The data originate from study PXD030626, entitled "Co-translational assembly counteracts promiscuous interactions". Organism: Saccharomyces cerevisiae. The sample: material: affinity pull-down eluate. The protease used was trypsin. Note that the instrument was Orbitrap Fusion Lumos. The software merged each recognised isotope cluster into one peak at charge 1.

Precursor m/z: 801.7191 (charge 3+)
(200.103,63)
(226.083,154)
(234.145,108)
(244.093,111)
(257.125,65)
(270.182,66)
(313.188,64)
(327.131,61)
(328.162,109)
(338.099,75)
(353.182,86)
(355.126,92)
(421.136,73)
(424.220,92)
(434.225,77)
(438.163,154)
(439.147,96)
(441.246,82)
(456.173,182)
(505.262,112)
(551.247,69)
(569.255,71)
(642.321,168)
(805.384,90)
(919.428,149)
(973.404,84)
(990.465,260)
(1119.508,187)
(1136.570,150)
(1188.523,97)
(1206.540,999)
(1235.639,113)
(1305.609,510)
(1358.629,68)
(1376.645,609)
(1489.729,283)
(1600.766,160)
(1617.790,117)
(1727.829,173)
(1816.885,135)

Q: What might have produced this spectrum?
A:
1. ENETLAQQLAVSEANYHAAESK - confident, 99%

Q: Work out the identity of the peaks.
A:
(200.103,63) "int AQ"
(226.083,154) "b_2-H2O"
(234.145,108) "y_2"
(244.093,111) "b_2"
(257.125,65) "int QQ"
(270.182,66) "?"
(313.188,64) "int LAQ"
(327.131,61) "?"
(328.162,109) "int AQQ"
(338.099,75) "?"
(353.182,86) "?"
(355.126,92) "b_3-H2O"
(421.136,73) "?"
(424.220,92) "?"
(434.225,77) "y_4"
(438.163,154) "?"
(439.147,96) "?"
(441.246,82) "int LAQQ"
(456.173,182) "b_4-H2O"
(505.262,112) "y_5"
(551.247,69) "y_10-H2O^2+"
(569.255,71) "b_5-H2O"
(642.321,168) "y_6"
(805.384,90) "y_7"
(919.428,149) "y_8"
(973.404,84) "?"
(990.465,260) "y_9"
(1119.508,187) "y_10"
(1136.570,150) "?"
(1188.523,97) "y_11-H2O"
(1206.540,999) "y_11"
(1235.639,113) "?"
(1305.609,510) "y_12"
(1358.629,68) "y_13-H2O"
(1376.645,609) "y_13"
(1489.729,283) "y_14"
(1600.766,160) "y_15-NH3"
(1617.790,117) "y_15"
(1727.829,173) "y_16-H2O"
(1816.885,135) "y_17"

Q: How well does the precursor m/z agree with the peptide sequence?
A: The m/z calculates to 801.7189, so the error is +0.2 ppm.

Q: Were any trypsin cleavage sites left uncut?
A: Zero.

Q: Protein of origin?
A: EH domain-containing and endocytosis protein 1 (EDE1, P34216), residues 675 to 696.